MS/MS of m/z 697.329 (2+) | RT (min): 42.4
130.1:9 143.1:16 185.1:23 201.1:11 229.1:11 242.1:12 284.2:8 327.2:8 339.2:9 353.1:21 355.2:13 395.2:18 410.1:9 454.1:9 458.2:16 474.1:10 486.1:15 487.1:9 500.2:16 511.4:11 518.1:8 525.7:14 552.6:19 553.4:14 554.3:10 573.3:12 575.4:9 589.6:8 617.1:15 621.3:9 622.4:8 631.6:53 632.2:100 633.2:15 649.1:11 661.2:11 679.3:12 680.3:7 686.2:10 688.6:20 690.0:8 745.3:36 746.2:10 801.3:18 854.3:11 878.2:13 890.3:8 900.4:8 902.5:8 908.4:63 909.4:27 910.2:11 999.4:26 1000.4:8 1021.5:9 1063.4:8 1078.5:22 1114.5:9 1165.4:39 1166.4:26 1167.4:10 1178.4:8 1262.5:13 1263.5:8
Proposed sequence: MPSGLYLGTC(+57.02)ER(+10.01)
Reliability: near certain, 99%
Modified residues: carbamidomethylation on C10 and a heavy SILAC label on R12 | Explained intensity: 57% | Residues the ladder does not order: G8-T9, C10-E11
Identified fragments: y1 at 185.1 | a2 at 201.1 | b2 at 229.1 | b4-H2O at 355.2 | a5 at 458.2 | y3 at 474.1 | b5 at 486.1 | y8(2+) at 511.4 | a6 at 621.3 | y11(2+) at 631.6 | y5 at 632.2 | y5 M+1 at 633.2 | b6 at 649.1 | y6 at 745.3 | y6 M+1 at 746.2 | b8-H2O at 801.3 | y7-H2O at 890.3 | b9-H2O at 902.5 | y7 at 908.4 | y7 M+1 at 909.4 | y8 at 1021.5 | y9 at 1078.5 | y10 at 1165.4 | y10 M+1 at 1166.4 | y11 at 1262.5 | y11 M+1 at 1263.5

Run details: The sample analysed here came from Sus scrofa domesticus. Porcine articular cartilage explants were injured (cut) or left uninjured and cultured to study how damaged cartilage surfaces integrate. Newly synthesized proteins were labelled by pulsed SILAC (heavy arginine and lysine for 7 days after a light pre-culture) and the integration tissue was analysed by proteomics. Proteins were proteolysed with trypsin. The instrument was Orbitrap Fusion Lumos, and the fragmentation method was HCD. MS2 resolution: low (0.5 m/z tolerance).